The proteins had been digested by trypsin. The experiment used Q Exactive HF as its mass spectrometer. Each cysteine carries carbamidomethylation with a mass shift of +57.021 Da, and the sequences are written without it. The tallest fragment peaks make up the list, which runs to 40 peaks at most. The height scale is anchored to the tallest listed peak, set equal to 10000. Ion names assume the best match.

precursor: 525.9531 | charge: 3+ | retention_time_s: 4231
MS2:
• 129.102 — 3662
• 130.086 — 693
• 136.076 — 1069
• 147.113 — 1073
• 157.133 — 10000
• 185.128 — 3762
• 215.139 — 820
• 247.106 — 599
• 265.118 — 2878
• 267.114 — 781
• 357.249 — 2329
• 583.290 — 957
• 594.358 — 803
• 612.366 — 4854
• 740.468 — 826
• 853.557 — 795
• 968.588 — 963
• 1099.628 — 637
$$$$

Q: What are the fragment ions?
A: 147.113 = y1 +K, 357.249 = y3 +PL, 612.366 = y6 +PGT, 740.468 = y7 +K, 853.557 = y8 +L, 968.588 = y9 +D, 1099.628 = y10 +M, 185.128 = b2 +AL, 129.102 = y1-H2O, 130.086 = y1-NH3, 594.358 = y6-H2O, 157.133 = a2, 136.076 = imm(Y)

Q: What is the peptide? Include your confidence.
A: ALEYMDLKPGTPLK
ID confidence: high

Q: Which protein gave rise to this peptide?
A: 3-isopropylmalate dehydratase large subunit (leuC, A0ACD4B1P6, Microbacterium maritypicum), residues 334 to 347.

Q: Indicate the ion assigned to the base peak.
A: m/z 157.133 is assigned as a2, that is, the first 2 residues (AL), charge 1+, minus CO.